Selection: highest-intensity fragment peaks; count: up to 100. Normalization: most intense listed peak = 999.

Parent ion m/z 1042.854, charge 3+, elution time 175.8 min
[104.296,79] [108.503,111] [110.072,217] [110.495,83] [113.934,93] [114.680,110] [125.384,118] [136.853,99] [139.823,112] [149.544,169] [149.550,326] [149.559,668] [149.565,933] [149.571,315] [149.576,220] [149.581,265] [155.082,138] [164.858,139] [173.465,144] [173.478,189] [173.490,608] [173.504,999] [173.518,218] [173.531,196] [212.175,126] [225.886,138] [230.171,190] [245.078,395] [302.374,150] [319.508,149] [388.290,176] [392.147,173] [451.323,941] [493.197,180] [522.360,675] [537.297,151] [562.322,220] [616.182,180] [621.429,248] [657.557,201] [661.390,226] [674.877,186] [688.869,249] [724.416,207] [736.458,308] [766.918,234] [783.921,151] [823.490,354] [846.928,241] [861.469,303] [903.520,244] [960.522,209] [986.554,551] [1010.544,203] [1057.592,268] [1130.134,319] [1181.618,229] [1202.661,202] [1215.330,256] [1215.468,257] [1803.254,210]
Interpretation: DEFTNTC[Carbamidomethyl]PSDK[TMTpro]EVEIAYSDVAK[TMTpro]
Reliability: secure
Other contenders: -
Modified residues: carbamidomethylation on C7, a TMTpro tag on K11 and a TMTpro tag on K22
Matched intensity: 29%
Backbone bonds with an ion: 11 of 21
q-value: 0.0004
Organism: Mus musculus
Measured neutral mass: 3125.540 Da
Order not shown by the fragments: D1-E2, N5-C7, P8-I15
Peaks accounted for:
451.323: y1
522.360: y2
621.429: y3
736.458: y4
823.490: y5
986.554: y6
1057.592: y7
1130.134: y15^2
245.078: b2
392.147: b3
493.197: b4
861.469: internal PSDK[TMTpro]E

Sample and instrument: Organism: Mus musculus. Protease used: trypsin. Measured on Orbitrap Fusion (HCD).